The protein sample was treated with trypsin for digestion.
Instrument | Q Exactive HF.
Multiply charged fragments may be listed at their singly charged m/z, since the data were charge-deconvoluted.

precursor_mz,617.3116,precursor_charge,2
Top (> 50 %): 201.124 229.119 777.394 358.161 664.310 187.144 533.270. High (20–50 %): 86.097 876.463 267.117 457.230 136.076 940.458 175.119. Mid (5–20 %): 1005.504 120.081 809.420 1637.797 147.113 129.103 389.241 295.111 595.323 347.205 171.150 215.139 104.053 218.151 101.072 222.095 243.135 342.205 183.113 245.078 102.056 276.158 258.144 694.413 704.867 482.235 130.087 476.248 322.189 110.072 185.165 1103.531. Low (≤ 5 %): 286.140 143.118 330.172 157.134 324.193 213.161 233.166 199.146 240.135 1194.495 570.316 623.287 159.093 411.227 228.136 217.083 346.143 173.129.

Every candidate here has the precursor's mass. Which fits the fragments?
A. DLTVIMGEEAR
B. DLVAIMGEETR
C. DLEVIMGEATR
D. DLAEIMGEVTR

The peptide is DLEVIMGEATR (C).

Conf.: 0.99
What each peak is: 201.124 (a2), 229.119 (b2), 777.394 (y7), 358.161 (b3), 664.310 (y6), 533.270 (y5), 86.097 (immonium L/I), 876.463 (y8), 457.230 (b4), 175.119 (y1), 1005.504 (y9), 347.205 (y3), 215.139 (int. LE-CO), 104.053 (immonium M), 243.135 (int. LE), 342.205 (int. LEV), 102.056 (immonium E), 476.248 (y4), 185.165 (int. VI-CO), 324.193 (int. LEV-H2O), 213.161 (int. VI), 570.316 (b5)